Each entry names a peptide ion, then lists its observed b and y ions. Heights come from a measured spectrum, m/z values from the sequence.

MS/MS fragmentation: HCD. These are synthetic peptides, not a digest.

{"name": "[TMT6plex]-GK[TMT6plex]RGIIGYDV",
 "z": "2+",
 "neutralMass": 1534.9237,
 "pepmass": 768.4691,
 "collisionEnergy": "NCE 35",
 "mz": [233.113, 485.832, 542.374, 570.885, 652.416, 709.930, 892.489, 970.656],
 "intensity": [2, 10, 11, 10, 13, 100, 2, 2],
 "label": ["y2", "b5++", "b6++", "b7++", "b8++", "b9++", "y8", "b5"]}

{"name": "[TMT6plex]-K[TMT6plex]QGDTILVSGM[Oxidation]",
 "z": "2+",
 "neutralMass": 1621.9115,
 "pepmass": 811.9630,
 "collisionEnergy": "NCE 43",
 "mz": [166.053, 223.075, 310.107, 494.795, 551.337, 587.428, 607.879, 715.487, 887.535, 988.583, 1101.667, 1214.751],
 "intensity": [44, 26, 11, 100, 40, 11, 14, 4, 19, 11, 5, 2],
 "label": ["y1", "y2", "y3", "b5++", "b6++", "b1", "b7++", "b2", "b4", "b5", "b6", "b7"]}

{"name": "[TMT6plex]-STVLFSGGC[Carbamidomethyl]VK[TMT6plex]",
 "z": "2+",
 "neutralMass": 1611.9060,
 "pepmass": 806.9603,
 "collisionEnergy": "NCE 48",
 "mz": [317.202, 376.276, 418.250, 475.344, 517.318, 630.402, 635.375, 692.396, 777.471, 836.450, 921.524, 983.518],
 "intensity": [66, 26, 100, 7, 47, 18, 2, 2, 3, 3, 1, 1],
 "label": ["b1", "y1", "b2", "y2", "b3", "b4", "y3", "y4", "b5", "y6", "b7", "y7"]}

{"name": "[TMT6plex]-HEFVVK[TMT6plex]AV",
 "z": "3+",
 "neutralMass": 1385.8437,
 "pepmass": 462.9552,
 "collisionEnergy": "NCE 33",
 "mz": [118.086, 184.118, 189.123, 248.639, 322.174, 367.229, 371.708, 421.242, 496.272, 546.381, 599.871, 635.390, 643.340, 645.450, 742.409, 744.518, 841.477, 891.586],
 "intensity": [6, 3, 12, 34, 100, 36, 36, 4, 92, 96, 29, 5, 92, 69, 45, 15, 2, 1],
 "label": ["y1", "b1++", "y2", "b2++", "b3++", "b1", "b4++", "b5++", "b2", "y3", "b6++", "b7++", "b3", "y4", "b4", "y5", "b5", "y6"]}

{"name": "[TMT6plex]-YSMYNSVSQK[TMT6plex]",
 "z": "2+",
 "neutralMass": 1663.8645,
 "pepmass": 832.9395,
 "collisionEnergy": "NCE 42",
 "mz": [376.276, 393.234, 480.266, 504.334, 591.366, 611.306, 690.435, 774.369, 777.467, 888.412, 891.510, 975.444, 1054.573, 1074.513, 1161.545, 1272.646],
 "intensity": [64, 72, 100, 25, 61, 58, 14, 36, 15, 51, 13, 35, 6, 9, 7, 3],
 "label": ["y1", "b1", "b2", "y2", "y3", "b3", "y4", "b4", "y5", "b5", "y6", "b6", "y7", "b7", "b8", "y9"]}

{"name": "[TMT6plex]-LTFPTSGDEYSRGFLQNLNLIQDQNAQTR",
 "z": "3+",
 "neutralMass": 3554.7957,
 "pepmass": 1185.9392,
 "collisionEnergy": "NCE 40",
 "mz": [175.119, 276.167, 343.254, 404.225, 444.302, 475.262, 589.305, 591.370, 717.364, 789.471, 832.391, 876.503, 894.444, 933.524, 950.986, 960.449, 1015.015, 1048.551, 1072.036, 1073.533, 1128.578, 1177.594, 1190.112, 1242.142, 1254.633, 1300.660, 1340.657, 1413.745, 1483.224, 1527.787, 1655.846],
 "intensity": [35, 6, 74, 7, 78, 15, 13, 43, 100, 10, 12, 4, 6, 3, 6, 20, 3, 18, 10, 18, 3, 16, 9, 5, 14, 15, 6, 5, 7, 7, 6],
 "label": ["y1", "y2", "b1", "y3", "b2", "y4", "y5", "b3", "y6", "b5", "y7", "b6", "b14++", "b7", "b15++", "y8", "b16++", "b8", "b17++", "y9", "b18++", "b9", "y20++", "b20++", "y21++", "y11", "b10", "y12", "y26++", "y13", "y14"]}

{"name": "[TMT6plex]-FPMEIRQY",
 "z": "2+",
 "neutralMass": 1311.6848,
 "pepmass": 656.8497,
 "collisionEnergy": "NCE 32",
 "mz": [182.081, 310.140, 377.239, 466.241, 468.734, 474.291, 502.283, 566.313, 579.325, 605.332, 708.367, 734.374, 839.408, 847.459, 936.461],
 "intensity": [3, 4, 67, 4, 1, 2, 29, 11, 57, 12, 4, 70, 6, 16, 100],
 "label": ["y1", "y2", "b1", "y3", "y7++", "b2", "b6++", "b7++", "y4", "b3", "y5", "b4", "y6", "b5", "y7"]}